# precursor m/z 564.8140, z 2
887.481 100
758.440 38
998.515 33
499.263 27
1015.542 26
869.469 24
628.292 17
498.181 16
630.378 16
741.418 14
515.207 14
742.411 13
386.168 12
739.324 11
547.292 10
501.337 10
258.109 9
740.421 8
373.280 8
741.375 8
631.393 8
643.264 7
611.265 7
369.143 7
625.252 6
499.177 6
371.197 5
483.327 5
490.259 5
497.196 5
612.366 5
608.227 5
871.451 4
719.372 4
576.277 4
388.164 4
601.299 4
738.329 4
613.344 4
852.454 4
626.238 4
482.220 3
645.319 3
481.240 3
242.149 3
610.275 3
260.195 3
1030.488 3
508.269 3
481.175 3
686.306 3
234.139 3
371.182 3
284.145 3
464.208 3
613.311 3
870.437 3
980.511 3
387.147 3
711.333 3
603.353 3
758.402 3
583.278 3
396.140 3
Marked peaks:
y2	260.195
y3	373.280
y4	501.337
y5	630.378
y6	758.440
y7	887.481
y8	1015.542
y8²⁺	508.269
b2	242.149
b5	628.292
y4-H2O	483.327
y5-H2O	612.366
y6-H2O	740.421
y6-NH3	741.418
y7-H2O	869.469
y8-NH3	998.515
y8-H2O²⁺	499.263
b4-H2O	481.240
b4-NH3	482.220
b5-H2O	610.275
b5-NH3	611.265
b6-H2O	738.329
b6-NH3	739.324
int. QE	258.109
int. QEQ	386.168
int. EQE	387.147
int. QEQE	515.207
Match: LQEQEQLLK (high)
Modifications: none | Calculated mass: 1127.6186 Da | Error: -4.6 ppm | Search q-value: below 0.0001 | Precursor neutral mass: 1127.613 Da | Order not shown by the fragments: L8-K9

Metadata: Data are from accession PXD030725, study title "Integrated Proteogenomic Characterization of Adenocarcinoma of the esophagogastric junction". The sample under study is from Homo sapiens. The sample: material: esophagogastric junction tissue. The peptides come from proteins digested with trypsin. The instrument in this experiment was autoflex.